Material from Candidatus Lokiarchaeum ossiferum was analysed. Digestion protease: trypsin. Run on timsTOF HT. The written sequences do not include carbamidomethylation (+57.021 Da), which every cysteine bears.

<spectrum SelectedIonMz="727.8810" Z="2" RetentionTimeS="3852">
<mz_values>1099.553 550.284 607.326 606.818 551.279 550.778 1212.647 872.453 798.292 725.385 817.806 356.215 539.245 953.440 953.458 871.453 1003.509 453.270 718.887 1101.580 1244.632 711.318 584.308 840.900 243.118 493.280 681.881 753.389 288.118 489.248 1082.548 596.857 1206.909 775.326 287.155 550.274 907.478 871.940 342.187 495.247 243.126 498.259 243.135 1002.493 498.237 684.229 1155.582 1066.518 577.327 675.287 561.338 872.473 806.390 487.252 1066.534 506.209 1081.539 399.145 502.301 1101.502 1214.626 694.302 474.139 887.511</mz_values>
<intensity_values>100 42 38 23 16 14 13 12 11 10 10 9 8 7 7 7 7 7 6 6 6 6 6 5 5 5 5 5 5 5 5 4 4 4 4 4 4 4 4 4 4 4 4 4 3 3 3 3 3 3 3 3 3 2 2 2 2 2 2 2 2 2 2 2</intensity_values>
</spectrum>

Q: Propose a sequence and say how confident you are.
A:
- IEIPMFFTSIEK (99%)

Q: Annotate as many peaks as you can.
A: 243.135 is b2, 356.215 is b3, 453.270 is b4, 489.248 is int(IPMF), 550.274 is y9++, 577.327 is y5, 584.308 is b5, 606.818 is y10++, 711.318 is int(PMFFTS), 718.887 is p-H2O++, 871.453 is y7, 1002.493 is y8, 1066.534 is b9, 1081.539 is y9-H2O, 1099.553 is y9, 1212.647 is y10